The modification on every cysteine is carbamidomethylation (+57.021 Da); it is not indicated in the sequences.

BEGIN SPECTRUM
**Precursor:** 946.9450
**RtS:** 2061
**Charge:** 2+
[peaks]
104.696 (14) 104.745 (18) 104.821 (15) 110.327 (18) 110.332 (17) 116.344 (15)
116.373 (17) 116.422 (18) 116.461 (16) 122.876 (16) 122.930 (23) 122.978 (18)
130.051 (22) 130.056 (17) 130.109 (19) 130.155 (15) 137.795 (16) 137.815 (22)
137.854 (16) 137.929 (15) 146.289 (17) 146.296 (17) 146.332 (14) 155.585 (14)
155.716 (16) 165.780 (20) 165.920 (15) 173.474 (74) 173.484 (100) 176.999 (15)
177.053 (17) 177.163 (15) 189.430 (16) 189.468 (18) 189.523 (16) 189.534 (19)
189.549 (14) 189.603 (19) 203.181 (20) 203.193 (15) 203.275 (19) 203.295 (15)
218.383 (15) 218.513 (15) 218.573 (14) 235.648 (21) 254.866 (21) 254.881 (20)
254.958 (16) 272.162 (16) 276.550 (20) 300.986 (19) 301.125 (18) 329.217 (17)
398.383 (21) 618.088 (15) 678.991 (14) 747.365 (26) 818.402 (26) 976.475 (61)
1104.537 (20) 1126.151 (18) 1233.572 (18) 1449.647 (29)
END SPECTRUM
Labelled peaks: 272.162 = b3; 747.365 = y6; 818.402 = y7; 976.475 = y9; 1104.537 = y10; 1233.572 = b13; 1449.647 = y13
Best match: SIATASEEQSAASEEINR
Estimated confidence: 90%
Not ruled out: none
Error: -0.3 ppm
Cleavages seen: 7 of 17
From protein: Methyl-accepting chemotaxis protein, putative (DVU_2309, Q729P1)
Position in protein: 634-651
Precursor neutral mass: 1891.875 Da

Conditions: This one is from Nitratidesulfovibrio vulgaris str. Hildenborough. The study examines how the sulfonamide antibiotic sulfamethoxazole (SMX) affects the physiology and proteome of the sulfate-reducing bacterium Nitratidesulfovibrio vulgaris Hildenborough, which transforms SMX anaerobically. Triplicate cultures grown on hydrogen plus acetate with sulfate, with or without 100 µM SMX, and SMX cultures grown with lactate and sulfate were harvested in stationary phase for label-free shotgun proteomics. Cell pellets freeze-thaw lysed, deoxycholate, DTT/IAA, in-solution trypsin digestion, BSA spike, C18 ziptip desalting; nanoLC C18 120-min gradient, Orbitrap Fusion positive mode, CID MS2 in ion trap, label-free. Sample conditions: strain: Hildenborough DSM 644; material: whole cell pellet; treatment: no sulfamethoxazole; dose: 0 µM; medium: hydrogen, acetate, sulfate; time: day 31, late stationary phase; extract: tryptic digest of crude extract. Peptides were produced with trypsin as the protease. How were the spectra acquired? On Orbitrap Fusion, using HCD.